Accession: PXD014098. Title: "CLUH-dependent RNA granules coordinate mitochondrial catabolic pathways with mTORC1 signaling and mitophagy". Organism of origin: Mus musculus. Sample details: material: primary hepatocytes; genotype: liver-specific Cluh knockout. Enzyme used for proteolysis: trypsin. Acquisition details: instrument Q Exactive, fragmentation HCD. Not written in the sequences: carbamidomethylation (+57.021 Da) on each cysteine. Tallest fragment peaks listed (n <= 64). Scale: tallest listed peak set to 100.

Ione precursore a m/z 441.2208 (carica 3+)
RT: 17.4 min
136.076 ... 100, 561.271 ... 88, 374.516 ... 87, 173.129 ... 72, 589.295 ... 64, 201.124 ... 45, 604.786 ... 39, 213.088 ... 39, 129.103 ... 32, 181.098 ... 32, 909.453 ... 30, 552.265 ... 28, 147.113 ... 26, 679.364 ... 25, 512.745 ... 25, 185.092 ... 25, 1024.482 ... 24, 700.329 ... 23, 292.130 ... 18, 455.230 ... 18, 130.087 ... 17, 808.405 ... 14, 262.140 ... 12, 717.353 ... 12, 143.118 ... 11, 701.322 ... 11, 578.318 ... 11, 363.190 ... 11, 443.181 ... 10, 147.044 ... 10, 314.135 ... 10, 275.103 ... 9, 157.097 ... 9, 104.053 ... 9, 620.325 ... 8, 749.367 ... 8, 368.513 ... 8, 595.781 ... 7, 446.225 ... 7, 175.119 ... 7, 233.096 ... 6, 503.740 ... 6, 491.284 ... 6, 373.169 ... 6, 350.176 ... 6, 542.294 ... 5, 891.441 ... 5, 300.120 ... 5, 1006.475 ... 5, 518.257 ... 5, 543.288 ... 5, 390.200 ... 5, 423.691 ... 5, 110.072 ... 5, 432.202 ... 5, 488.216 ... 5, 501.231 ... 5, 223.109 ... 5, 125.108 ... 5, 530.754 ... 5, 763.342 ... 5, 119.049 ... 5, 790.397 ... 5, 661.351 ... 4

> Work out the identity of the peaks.
m/z 561.271: y10^2
m/z 374.516: y10^3
m/z 173.129: a2
m/z 201.124: b2
m/z 604.786: y11^2
m/z 213.088: internal PD
m/z 129.103: y1-H2O
m/z 909.453: y8
m/z 552.265: y10-H2O^2
m/z 147.113: y1
m/z 679.364: y6
m/z 512.745: y9^2
m/z 185.092: internal SP
m/z 1024.482: y9
m/z 455.230: y8^2
m/z 130.087: y1-NH3
m/z 808.405: y7
m/z 262.140: y2
m/z 578.318: y5
m/z 363.190: y3
m/z 443.181: internal PDTE
m/z 314.135: internal PDT
m/z 157.097: internal SP-CO
m/z 595.781: y11-H2O^2
m/z 446.225: y8-H2O^2
m/z 503.740: y9-H2O^2
m/z 491.284: y4
m/z 891.441: y8-H2O
m/z 300.120: internal SPD
m/z 1006.475: y9-H2O
m/z 790.397: y7-H2O
m/z 661.351: y6-H2O

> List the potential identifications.
ISPDTETSKTDK - 0.99